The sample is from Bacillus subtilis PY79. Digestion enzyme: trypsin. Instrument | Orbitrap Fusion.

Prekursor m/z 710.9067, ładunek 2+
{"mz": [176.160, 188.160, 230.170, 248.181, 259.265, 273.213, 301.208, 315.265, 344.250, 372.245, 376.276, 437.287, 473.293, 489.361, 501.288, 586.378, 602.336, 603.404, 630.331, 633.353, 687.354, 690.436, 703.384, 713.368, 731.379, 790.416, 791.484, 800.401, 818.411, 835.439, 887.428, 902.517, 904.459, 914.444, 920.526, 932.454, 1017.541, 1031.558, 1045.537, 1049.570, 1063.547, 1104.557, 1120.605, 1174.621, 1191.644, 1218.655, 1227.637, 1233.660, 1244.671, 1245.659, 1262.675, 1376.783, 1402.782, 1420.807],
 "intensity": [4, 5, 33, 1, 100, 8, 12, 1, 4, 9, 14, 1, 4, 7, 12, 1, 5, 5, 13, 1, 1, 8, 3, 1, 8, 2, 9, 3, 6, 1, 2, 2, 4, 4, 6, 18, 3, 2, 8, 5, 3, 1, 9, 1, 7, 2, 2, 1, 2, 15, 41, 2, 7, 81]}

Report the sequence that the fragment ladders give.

The precursor m/z of 710.9067 at charge 2+ translates to a neutral mass of 1419.799 Da.

From a start of water plus a proton (19.018), the y ions read from the C-terminal end:
y1 376.276: +357.258 = K(+229.16)
y2 489.361: +113.085 = L/I
y3 603.404: +114.043 = N
y4 690.436: +87.032 = S
y5 791.484: +101.048 = T
y6 920.526: +129.042 = E
y7 1049.570: +129.044 = E
y8 1120.605: +71.035 = A
What remains between the final y ion and the whole peptide (MH+)? 300.20 = A with the terminal +229.16

b series, read from the N-terminus, beginning at a proton (1.007):
b1 301.208: +300.201 = A with the terminal +229.16
b2 372.245: +71.037 = A
b3 501.288: +129.043 = E
b4 630.331: +129.043 = E
b5 731.379: +101.048 = T
b6 818.411: +87.032 = S
b7 932.454: +114.043 = N
b8 1045.537: +113.083 = L/I
The last b ion falls 357.26 short of MH+ minus water, which corresponds to K(+229.16)

The matched peptide reads [+229.1629]-AAEETSNLK[+229.1629] and has a calculated mass of 1419.798 Da. Note that the steps do not separate L from I.

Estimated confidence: confident
Peak assignments:
230.170 → intact tag
273.213 → a1
301.208 → b1
344.250 → a2
372.245 → b2
376.276 → y1
473.293 → a3
489.361 → y2
501.288 → b3
586.378 → y3-NH3
602.336 → a4
603.404 → y3
630.331 → b4
690.436 → y4
703.384 → a5
713.368 → b5-H2O
731.379 → b5
790.416 → a6
791.484 → y5
800.401 → b6-H2O
818.411 → b6
902.517 → y6-H2O
904.459 → a7
914.444 → b7-H2O
920.526 → y6
932.454 → b7
1017.541 → a8
1031.558 → y7-H2O
1045.537 → b8
1049.570 → y7
1120.605 → y8
1420.807 → prec